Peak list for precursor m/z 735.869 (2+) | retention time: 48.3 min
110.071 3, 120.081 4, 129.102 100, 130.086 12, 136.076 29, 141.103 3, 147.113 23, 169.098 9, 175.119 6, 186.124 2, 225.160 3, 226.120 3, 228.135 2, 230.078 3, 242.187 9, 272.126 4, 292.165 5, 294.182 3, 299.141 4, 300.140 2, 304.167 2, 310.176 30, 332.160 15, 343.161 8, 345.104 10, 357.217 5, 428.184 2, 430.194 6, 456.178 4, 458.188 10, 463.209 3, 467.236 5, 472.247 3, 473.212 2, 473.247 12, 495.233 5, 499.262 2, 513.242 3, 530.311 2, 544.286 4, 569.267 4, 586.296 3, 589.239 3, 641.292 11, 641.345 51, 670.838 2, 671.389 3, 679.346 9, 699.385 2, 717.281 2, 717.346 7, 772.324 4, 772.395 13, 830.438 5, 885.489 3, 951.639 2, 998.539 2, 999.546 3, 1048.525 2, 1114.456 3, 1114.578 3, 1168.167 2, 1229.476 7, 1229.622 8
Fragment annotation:
* 147.113 = y1
* 310.176 = y2
* 473.247 = y3
* 544.286 = y4
* 641.345 = y5
* 679.346 = y11++
* 242.187 = b2
* 357.217 = b3
* 472.247 = b4
* 586.296 = b5
* 699.385 = b6
* 129.102 = y1-H2O
* 130.086 = y1-NH3
* 225.160 = b2-NH3
* 569.267 = b5-NH3
* 300.140 = internal MPA
* 136.076 = immonium Y
Putative IDs:
#1 IKDDNLMPAYYK (firm, 99%)
Modifications: none | Chemical formula: C67H103N15O20S | Calculated mass: 1469.7225 Da | Intensity explained: 58% | Organism: Homo sapiens | Neutral mass: 1469.723 Da

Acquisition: The analysed material came from Homo sapiens. Sample details: clinical group: histologically normal; time: adult; material: adrenal gland; extract: SDS-PAGE gel protein fractionation; method: gel fractionation, LTQ Orbitrap Elite; fraction: 16. Enzymatic digestion was performed using trypsin. Fragmentation: HCD.